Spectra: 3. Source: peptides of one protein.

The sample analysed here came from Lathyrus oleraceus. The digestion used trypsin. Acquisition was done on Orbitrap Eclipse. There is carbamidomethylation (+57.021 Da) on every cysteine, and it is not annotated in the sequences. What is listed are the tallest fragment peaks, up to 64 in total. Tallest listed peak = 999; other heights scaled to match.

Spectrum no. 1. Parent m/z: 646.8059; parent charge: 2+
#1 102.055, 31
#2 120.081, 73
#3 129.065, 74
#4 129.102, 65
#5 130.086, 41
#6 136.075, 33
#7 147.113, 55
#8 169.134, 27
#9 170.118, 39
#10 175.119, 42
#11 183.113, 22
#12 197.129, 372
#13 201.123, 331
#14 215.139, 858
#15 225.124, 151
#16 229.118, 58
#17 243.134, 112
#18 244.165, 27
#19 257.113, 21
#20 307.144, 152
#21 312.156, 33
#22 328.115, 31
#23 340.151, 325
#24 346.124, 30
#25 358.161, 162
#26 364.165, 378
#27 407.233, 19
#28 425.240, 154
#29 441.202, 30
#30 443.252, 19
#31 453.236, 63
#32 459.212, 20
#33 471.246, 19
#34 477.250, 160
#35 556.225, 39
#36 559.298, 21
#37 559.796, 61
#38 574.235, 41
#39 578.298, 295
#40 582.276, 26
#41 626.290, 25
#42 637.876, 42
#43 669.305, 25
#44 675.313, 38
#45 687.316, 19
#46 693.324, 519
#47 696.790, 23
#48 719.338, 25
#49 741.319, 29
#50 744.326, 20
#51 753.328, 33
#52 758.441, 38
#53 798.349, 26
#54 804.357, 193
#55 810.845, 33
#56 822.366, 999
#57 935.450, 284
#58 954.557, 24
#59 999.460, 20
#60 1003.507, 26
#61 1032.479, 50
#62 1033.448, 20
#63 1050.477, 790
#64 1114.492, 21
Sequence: EIDIEDTLGCK
Reliability: confident
Peak assignments:
#1 102.055, 31 [a1]
#2 120.081, 73 [unknown]
#3 129.065, 74 [unknown]
#4 129.102, 65 [y1-H2O]
#5 130.086, 41 [y1-NH3]
#6 136.075, 33 [unknown]
#7 147.113, 55 [y1]
#8 169.134, 27 [unknown]
#9 170.118, 39 [unknown]
#10 175.119, 42 [unknown]
#11 183.113, 22 [unknown]
#12 197.129, 372 [unknown]
#13 201.123, 331 [int ID-CO]
#14 215.139, 858 [a2]
#15 225.124, 151 [b2-H2O]
#16 229.118, 58 [int ID]
#17 243.134, 112 [b2]
#18 244.165, 27 [unknown]
#19 257.113, 21 [unknown]
#20 307.144, 152 [y2]
#21 312.156, 33 [unknown]
#22 328.115, 31 [int EDT-H2O]
#23 340.151, 325 [b3-H2O]
#24 346.124, 30 [int EDT]
#25 358.161, 162 [b3]
#26 364.165, 378 [y3]
#27 407.233, 19 [unknown]
#28 425.240, 154 [unknown]
#29 441.202, 30 [unknown]
#30 443.252, 19 [a4]
#31 453.236, 63 [b4-H2O]
#32 459.212, 20 [int IEDT]
#33 471.246, 19 [b4]
#34 477.250, 160 [y4]
#35 556.225, 39 [unknown]
#36 559.298, 21 [unknown]
#37 559.796, 61 [unknown]
#38 574.235, 41 [unknown]
#39 578.298, 295 [y5]
#40 582.276, 26 [unknown]
#41 626.290, 25 [unknown]
#42 637.876, 42 [unknown]
#43 669.305, 25 [unknown]
#44 675.313, 38 [y6-H2O]
#45 687.316, 19 [unknown]
#46 693.324, 519 [y6]
#47 696.790, 23 [unknown]
#48 719.338, 25 [unknown]
#49 741.319, 29 [unknown]
#50 744.326, 20 [unknown]
#51 753.328, 33 [unknown]
#52 758.441, 38 [unknown]
#53 798.349, 26 [b7-H2O]
#54 804.357, 193 [y7-H2O]
#55 810.845, 33 [unknown]
#56 822.366, 999 [y7]
#57 935.450, 284 [y8]
#58 954.557, 24 [unknown]
#59 999.460, 20 [unknown]
#60 1003.507, 26 [unknown]
#61 1032.479, 50 [unknown]
#62 1033.448, 20 [y9-NH3]
#63 1050.477, 790 [y9]
#64 1114.492, 21 [unknown]

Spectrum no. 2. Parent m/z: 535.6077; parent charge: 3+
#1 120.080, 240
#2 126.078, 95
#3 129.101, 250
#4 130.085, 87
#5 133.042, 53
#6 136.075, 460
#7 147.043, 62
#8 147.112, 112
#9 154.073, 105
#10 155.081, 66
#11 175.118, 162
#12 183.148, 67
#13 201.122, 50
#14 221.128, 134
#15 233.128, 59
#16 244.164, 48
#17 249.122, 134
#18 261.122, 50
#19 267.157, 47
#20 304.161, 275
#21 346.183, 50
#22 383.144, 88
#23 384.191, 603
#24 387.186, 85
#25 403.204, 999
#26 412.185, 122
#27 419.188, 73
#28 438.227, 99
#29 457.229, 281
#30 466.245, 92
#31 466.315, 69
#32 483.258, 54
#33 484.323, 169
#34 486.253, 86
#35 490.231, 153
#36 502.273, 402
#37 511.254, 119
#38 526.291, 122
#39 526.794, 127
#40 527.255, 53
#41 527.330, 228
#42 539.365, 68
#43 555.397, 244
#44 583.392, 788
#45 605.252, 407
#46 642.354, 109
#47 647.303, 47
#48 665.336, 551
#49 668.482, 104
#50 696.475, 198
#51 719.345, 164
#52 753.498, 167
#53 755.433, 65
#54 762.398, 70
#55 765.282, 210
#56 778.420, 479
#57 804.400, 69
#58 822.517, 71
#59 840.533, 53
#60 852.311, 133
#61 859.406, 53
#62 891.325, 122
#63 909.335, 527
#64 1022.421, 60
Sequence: RIITVIGSCGEDER
Reliability: confident
Peak assignments:
#1 120.080, 240 [unknown]
#2 126.078, 95 [unknown]
#3 129.101, 250 [unknown]
#4 130.085, 87 [unknown]
#5 133.042, 53 [imm. C(cam)]
#6 136.075, 460 [unknown]
#7 147.043, 62 [unknown]
#8 147.112, 112 [unknown]
#9 154.073, 105 [unknown]
#10 155.081, 66 [unknown]
#11 175.118, 162 [y1]
#12 183.148, 67 [unknown]
#13 201.122, 50 [unknown]
#14 221.128, 134 [unknown]
#15 233.128, 59 [unknown]
#16 244.164, 48 [unknown]
#17 249.122, 134 [unknown]
#18 261.122, 50 [unknown]
#19 267.157, 47 [unknown]
#20 304.161, 275 [y2]
#21 346.183, 50 [unknown]
#22 383.144, 88 [y6^2]
#23 384.191, 603 [unknown]
#24 387.186, 85 [unknown]
#25 403.204, 999 [unknown]
#26 412.185, 122 [unknown]
#27 419.188, 73 [y3]
#28 438.227, 99 [unknown]
#29 457.229, 281 [unknown]
#30 466.245, 92 [unknown]
#31 466.315, 69 [b4-H2O]
#32 483.258, 54 [unknown]
#33 484.323, 169 [b4]
#34 486.253, 86 [unknown]
#35 490.231, 153 [unknown]
#36 502.273, 402 [unknown]
#37 511.254, 119 [unknown]
#38 526.291, 122 [unknown]
#39 526.794, 127 [unknown]
#40 527.255, 53 [unknown]
#41 527.330, 228 [unknown]
#42 539.365, 68 [unknown]
#43 555.397, 244 [a5]
#44 583.392, 788 [b5]
#45 605.252, 407 [y5]
#46 642.354, 109 [unknown]
#47 647.303, 47 [unknown]
#48 665.336, 551 [unknown]
#49 668.482, 104 [a6]
#50 696.475, 198 [b6]
#51 719.345, 164 [unknown]
#52 753.498, 167 [b7]
#53 755.433, 65 [unknown]
#54 762.398, 70 [unknown]
#55 765.282, 210 [y6]
#56 778.420, 479 [unknown]
#57 804.400, 69 [unknown]
#58 822.517, 71 [b8-H2O]
#59 840.533, 53 [b8]
#60 852.311, 133 [y7]
#61 859.406, 53 [unknown]
#62 891.325, 122 [y8-H2O]
#63 909.335, 527 [y8]
#64 1022.421, 60 [y9]

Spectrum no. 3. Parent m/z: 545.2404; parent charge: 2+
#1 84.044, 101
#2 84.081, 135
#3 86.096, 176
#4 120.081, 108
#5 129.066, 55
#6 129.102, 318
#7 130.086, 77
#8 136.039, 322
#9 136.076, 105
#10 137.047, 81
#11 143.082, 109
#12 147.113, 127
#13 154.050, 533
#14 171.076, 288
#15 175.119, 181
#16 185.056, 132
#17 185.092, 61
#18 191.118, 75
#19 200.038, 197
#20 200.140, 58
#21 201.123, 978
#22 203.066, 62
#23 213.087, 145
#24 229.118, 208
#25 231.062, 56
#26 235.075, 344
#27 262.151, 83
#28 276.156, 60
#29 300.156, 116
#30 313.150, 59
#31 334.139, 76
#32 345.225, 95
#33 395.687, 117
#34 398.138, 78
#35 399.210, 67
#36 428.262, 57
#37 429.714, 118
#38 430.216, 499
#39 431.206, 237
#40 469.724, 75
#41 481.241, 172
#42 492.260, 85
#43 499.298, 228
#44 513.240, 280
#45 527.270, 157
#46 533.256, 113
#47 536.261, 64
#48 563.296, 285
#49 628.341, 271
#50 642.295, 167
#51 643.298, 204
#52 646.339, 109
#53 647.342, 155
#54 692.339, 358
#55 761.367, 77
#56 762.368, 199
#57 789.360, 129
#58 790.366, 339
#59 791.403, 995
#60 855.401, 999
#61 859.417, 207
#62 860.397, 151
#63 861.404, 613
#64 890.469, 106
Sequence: SM[Oxidation]YEAM[Oxidation]GLR
Reliability: confident
Peak assignments:
#1 84.044, 101 [imm. E-H2O]
#2 84.081, 135 [unknown]
#3 86.096, 176 [imm. L/I]
#4 120.081, 108 [unknown]
#5 129.066, 55 [unknown]
#6 129.102, 318 [unknown]
#7 130.086, 77 [unknown]
#8 136.039, 322 [unknown]
#9 136.076, 105 [imm. Y]
#10 137.047, 81 [unknown]
#11 143.082, 109 [unknown]
#12 147.113, 127 [unknown]
#13 154.050, 533 [unknown]
#14 171.076, 288 [b2-CH4SO]
#15 175.119, 181 [y1]
#16 185.056, 132 [unknown]
#17 185.092, 61 [unknown]
#18 191.118, 75 [unknown]
#19 200.038, 197 [unknown]
#20 200.140, 58 [unknown]
#21 201.123, 978 [unknown]
#22 203.066, 62 [unknown]
#23 213.087, 145 [unknown]
#24 229.118, 208 [unknown]
#25 231.062, 56 [unknown]
#26 235.075, 344 [b2]
#27 262.151, 83 [unknown]
#28 276.156, 60 [unknown]
#29 300.156, 116 [unknown]
#30 313.150, 59 [unknown]
#31 334.139, 76 [b3-CH4SO]
#32 345.225, 95 [y3]
#33 395.687, 117 [unknown]
#34 398.138, 78 [b3]
#35 399.210, 67 [unknown]
#36 428.262, 57 [y4-CH4SO]
#37 429.714, 118 [unknown]
#38 430.216, 499 [unknown]
#39 431.206, 237 [unknown]
#40 469.724, 75 [unknown]
#41 481.241, 172 [unknown]
#42 492.260, 85 [y4]
#43 499.298, 228 [y5-CH4SO]
#44 513.240, 280 [prec-CH4SO^2]
#45 527.270, 157 [unknown]
#46 533.256, 113 [unknown]
#47 536.261, 64 [unknown]
#48 563.296, 285 [y5]
#49 628.341, 271 [y6-CH4SO]
#50 642.295, 167 [unknown]
#51 643.298, 204 [unknown]
#52 646.339, 109 [unknown]
#53 647.342, 155 [unknown]
#54 692.339, 358 [y6]
#55 761.367, 77 [unknown]
#56 762.368, 199 [unknown]
#57 789.360, 129 [unknown]
#58 790.366, 339 [unknown]
#59 791.403, 995 [y7-CH4SO]
#60 855.401, 999 [y7]
#61 859.417, 207 [unknown]
#62 860.397, 151 [unknown]
#63 861.404, 613 [unknown]
#64 890.469, 106 [unknown]
Probable second peptide in the scan: DIAFDQHSR (2+, m/z 544.76): b2 229.12, y2 262.15, b3 300.16, y3 399.21, y4 527.27, y5 642.30, y6 789.36, y7 860.40

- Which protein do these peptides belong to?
  UDP-N-acetylmuramoyl-L-alanyl-D-glutamate--2,6-diaminopimelate ligase MurE homolog, chloroplastic (KIW84_070875, A0A9D4ZSV2, Pisum sativum).

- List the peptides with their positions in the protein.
  EIDIEDTLGCK (298-308), SMYEAMGLR (355-363), RIITVIGSCGEDER (601-614).

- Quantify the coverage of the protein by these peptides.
  Coverage by residue: 34 of 756 (4%).